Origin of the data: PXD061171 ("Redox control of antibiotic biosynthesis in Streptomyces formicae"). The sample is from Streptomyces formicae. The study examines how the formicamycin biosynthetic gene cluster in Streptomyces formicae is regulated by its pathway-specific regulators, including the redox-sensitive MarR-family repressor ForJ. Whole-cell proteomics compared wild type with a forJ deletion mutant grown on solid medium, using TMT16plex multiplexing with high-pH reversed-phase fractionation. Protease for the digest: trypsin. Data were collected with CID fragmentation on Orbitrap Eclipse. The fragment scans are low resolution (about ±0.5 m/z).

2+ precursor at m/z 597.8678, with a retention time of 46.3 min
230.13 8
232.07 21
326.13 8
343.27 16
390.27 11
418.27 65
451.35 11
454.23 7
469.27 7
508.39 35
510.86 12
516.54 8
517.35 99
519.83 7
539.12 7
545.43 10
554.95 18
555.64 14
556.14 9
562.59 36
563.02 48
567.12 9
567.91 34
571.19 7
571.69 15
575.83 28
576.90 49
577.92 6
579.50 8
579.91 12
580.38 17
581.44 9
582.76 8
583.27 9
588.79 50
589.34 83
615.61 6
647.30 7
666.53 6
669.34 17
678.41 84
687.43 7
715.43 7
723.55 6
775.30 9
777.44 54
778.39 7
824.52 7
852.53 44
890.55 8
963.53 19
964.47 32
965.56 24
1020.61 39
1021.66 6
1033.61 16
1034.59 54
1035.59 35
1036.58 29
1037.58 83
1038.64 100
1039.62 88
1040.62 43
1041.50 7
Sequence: [TMTpro]-LVPTHPAR (prob. 0.98)
Modified residues: a TMTpro tag on the N-terminus; Molecular formula: C48[13C]7H92N14[15N]2O13; Theoretical neutral mass: 1193.7205 Da; Precursor error: +0.4 ppm; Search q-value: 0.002; Protein match: Glycoside hydrolase (KY5_1385c, A0A291Q4G2); Protein's organism: Streptomyces formicae
Marked peaks:
326.13 → y3-NH3
343.27 → y3
390.27 → a1
418.27 → b1
510.86 → b7²⁺
517.35 → b2
588.79 → p-H2O²⁺
678.41 → y6
687.43 → a4
715.43 → b4
777.44 → y7
778.39 → y7 M+1
824.52 → a5
852.53 → b5
1020.61 → b7
1021.66 → b7 M+1